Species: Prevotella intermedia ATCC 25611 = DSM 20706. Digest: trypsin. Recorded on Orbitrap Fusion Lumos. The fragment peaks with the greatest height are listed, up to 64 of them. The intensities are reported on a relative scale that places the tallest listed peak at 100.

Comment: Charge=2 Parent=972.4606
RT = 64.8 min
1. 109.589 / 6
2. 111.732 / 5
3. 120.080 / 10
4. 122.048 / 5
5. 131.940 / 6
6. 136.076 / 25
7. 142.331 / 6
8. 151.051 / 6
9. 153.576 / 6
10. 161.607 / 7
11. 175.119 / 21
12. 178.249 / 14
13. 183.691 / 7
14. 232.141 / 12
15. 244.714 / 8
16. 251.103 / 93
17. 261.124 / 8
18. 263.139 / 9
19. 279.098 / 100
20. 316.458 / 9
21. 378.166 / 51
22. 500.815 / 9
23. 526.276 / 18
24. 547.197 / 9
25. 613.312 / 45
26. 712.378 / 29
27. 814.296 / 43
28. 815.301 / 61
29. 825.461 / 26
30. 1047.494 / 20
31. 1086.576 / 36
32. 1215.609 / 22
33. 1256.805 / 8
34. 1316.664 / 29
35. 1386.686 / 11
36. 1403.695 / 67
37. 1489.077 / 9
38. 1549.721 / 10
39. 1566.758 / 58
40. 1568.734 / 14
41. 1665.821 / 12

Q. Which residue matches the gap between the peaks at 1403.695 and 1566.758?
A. A gap of 163.063 fits tyrosine (Y), residue mass 163.063.

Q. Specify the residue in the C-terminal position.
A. R, arginine.

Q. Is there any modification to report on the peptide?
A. Modifications to report: none.

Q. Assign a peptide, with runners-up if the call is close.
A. DYVYSTENFLVSFFGR
ID confidence: 0.99
Other contenders: none in contention

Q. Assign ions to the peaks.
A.
279.098 b2
251.103 a2
1403.695 y12
1566.758 y13
378.166 b3
613.312 y5
1086.576 y9
1316.664 y11
712.378 y6
825.461 y7
136.076 imm(Y)
1215.609 y10
175.119 y1
526.276 y4
1665.821 y14
232.141 y2
1549.721 y13-NH3
120.080 imm(F)
263.139 internal YV

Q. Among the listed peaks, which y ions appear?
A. y1, y2, y4, y5, y6, y7, y9, y10, y11, y12, y13 and y14.

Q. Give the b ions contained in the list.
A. b2 and b3.

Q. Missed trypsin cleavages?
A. No, none.

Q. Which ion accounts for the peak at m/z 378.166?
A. The ion b3 gives the peak at m/z 378.166; it corresponds to the first 3 residues (DYV), charge 1+.